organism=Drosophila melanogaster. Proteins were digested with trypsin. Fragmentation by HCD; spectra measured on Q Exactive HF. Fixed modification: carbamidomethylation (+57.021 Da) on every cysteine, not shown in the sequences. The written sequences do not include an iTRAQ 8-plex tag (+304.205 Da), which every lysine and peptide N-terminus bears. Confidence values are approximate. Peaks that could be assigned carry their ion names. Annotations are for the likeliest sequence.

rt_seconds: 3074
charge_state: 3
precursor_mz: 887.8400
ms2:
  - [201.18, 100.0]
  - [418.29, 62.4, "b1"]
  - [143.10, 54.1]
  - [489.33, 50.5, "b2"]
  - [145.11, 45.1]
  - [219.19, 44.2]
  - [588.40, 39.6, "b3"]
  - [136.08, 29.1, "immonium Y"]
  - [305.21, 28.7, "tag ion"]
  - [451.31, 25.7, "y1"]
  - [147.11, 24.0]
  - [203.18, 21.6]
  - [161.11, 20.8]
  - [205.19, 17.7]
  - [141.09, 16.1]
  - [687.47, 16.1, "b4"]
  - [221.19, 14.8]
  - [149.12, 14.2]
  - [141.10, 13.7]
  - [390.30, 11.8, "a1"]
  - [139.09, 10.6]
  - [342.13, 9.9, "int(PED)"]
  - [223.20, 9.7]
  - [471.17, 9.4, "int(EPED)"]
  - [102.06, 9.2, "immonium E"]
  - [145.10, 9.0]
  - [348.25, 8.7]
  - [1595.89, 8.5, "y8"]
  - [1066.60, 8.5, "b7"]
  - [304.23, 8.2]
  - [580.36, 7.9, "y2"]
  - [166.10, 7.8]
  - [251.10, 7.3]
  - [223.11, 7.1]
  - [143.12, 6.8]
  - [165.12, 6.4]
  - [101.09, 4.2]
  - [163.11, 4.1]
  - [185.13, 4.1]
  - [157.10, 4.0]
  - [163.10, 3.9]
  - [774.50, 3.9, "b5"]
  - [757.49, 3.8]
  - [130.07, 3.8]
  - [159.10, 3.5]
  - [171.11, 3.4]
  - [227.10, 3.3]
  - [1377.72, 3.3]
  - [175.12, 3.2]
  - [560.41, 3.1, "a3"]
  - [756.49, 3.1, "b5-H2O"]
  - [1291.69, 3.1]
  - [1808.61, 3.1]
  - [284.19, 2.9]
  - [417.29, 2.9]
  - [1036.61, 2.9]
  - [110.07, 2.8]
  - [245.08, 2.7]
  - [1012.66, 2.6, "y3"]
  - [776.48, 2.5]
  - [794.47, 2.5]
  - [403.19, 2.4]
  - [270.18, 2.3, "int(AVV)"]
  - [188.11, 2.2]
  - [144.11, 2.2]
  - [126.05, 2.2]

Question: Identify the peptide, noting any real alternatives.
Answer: IAVVSYEPEDEIKEK, probability 99%

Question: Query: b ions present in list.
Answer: b1, b2, b3, b4, b5 and b7.

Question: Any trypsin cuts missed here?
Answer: After K13; 1 in total.